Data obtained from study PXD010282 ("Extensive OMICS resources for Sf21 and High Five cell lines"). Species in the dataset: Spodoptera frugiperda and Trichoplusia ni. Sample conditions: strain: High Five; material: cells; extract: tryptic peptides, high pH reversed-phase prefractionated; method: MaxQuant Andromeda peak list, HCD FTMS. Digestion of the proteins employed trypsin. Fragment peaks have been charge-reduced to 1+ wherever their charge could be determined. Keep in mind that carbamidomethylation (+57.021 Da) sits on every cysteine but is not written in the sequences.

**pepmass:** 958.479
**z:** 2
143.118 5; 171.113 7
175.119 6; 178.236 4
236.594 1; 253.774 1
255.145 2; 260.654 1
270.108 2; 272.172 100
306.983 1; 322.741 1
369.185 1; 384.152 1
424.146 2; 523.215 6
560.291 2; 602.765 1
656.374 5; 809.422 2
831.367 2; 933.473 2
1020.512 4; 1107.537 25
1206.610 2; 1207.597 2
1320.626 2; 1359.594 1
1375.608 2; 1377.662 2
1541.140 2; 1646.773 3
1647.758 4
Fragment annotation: [(143.118, "a2"), (171.113, "b2"), (175.119, "y1"), (255.145, "y2-NH3"), (270.108, "GPD internal"), (272.172, "y2"), (369.185, "y3-H2O"), (384.152, "PDGN internal"), (656.374, "y6"), (809.422, "b9"), (933.473, "y8"), (1020.512, "y9"), (1107.537, "y10"), (1206.610, "y11"), (1377.662, "y13"), (1646.773, "y16")]
Peptide matches:
1. AVVGPDGNVSSNYGVIDPR	99%
Mods: none; Molecular formula: C82H130N24O29; Share of listed intensity explained: 83%; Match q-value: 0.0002; Organism: Trichoplusia ni; Order not shown by the fragments: A1-V2, G4-D6, G7-N8, N12-Y13, G14-D17